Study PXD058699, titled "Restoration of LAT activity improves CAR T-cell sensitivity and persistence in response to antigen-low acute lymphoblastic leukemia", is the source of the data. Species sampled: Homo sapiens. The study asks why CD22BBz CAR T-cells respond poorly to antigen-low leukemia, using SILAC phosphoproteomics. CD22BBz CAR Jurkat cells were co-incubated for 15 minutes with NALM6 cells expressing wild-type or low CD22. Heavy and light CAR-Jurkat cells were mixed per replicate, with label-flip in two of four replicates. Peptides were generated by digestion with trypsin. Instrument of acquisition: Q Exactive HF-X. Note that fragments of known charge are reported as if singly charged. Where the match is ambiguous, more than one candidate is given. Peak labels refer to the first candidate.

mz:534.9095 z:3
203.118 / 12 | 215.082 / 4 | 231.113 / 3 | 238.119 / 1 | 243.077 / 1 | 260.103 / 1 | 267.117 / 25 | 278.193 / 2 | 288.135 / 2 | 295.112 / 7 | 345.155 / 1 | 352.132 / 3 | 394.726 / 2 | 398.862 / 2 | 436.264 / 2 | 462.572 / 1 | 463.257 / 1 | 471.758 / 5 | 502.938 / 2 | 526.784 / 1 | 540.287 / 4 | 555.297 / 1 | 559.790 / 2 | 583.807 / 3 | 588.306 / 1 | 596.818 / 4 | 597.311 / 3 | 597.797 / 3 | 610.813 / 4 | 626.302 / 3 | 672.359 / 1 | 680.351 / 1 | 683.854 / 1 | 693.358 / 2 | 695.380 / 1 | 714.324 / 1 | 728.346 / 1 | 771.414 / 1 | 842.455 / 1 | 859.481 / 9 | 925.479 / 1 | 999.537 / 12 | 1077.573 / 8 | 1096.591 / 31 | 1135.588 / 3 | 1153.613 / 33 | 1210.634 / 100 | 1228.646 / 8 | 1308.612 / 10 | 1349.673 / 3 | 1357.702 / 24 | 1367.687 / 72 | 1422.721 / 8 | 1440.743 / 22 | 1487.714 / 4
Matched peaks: 231.113 b2-CH4SO; 267.117 a2; 288.135 b3-CH4SO; 295.112 b2; 345.155 b4-CH4SO; 352.132 b3; 394.726 y7++; 471.758 y9-H3PO4++; 626.302 y12++; 728.346 y14++; 771.414 y7-NH3; 842.455 y8-NH3; 859.481 y8; 999.537 y10-H3PO4; 1096.591 y11-H3PO4; 1153.613 y12-H3PO4; 1210.634 y13-H3PO4; 1308.612 y13; 1357.702 y14-H3PO4
Proposed sequence: M[+15.9949]FGGPGT[+79.9663]ASR[+6.0201]PSSSR[+6.0201] [99%]
Mods: oxidation on M1, phosphorylation on T7, a heavy SILAC label on R10 and a heavy SILAC label on R15
Molecular formula: C49[13C]12H100N21O25PS
Theoretical neutral mass: 1601.7060 Da
Mass error: +0.4 ppm
Explained intensity: 59%
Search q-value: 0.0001
Stretches of unproven order: G4-T7, S9-R15